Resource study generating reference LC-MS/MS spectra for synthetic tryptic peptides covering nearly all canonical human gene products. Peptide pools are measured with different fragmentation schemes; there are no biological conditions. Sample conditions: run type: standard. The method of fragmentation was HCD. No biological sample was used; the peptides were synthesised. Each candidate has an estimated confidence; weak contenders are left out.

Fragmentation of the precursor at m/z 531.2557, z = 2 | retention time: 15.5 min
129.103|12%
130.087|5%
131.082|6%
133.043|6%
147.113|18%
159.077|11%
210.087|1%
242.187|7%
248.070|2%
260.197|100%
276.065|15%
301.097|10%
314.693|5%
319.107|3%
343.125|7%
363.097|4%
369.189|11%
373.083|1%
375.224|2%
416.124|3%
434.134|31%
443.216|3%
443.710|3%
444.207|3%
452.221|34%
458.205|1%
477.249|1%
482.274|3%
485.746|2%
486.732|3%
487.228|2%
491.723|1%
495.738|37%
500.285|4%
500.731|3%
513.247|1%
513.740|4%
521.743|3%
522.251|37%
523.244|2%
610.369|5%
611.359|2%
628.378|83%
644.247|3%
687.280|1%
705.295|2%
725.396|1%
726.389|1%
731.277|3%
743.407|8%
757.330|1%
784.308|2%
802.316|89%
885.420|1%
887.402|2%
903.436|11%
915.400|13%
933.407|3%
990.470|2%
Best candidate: ASC(cam)DPRDLK, probability 99%
Modified residues: carbamidomethylation on C3
Precursor mass error: -0.3 ppm
Backbone bonds with an ion: 7 of 8
Observed mass: 1060.497 Da
Assigned peaks: 129.103: y1-H2O+ | 130.087: y1-NH3+ | 131.082: a2+ | 133.043: imm C(cam) | 147.113: y1+ | 159.077: b2+ | 242.187: y2-H2O+ | 248.070: internal-SC(cam) | 260.197: y2+ | 276.065: internal-C(cam)D | 301.097: b3-H2O+ | 314.693: y5++ | 319.107: b3+ | 363.097: internal-SC(cam)D | 369.189: internal-DPR | 375.224: y3+ | 416.124: b4-H2O+ | 434.134: b4+ | 443.216: y7-H2O++ | 443.710: y7-NH3++ | 452.221: y7++ | 458.205: b8++ | 482.274: internal-PRDL | 486.732: y8-H2O++ | 487.228: y8-NH3++ | 495.738: y8++ | 522.251: p-H2O++ | 610.369: y5-H2O+ | 628.378: y5+ | 725.396: y6-H2O+ | 743.407: y6+ | 784.308: b7-H2O+ | 802.316: b7+ | 885.420: y7-H2O+ | 887.402: a8+ | 903.436: y7+ | 915.400: b8+ | 990.470: y8+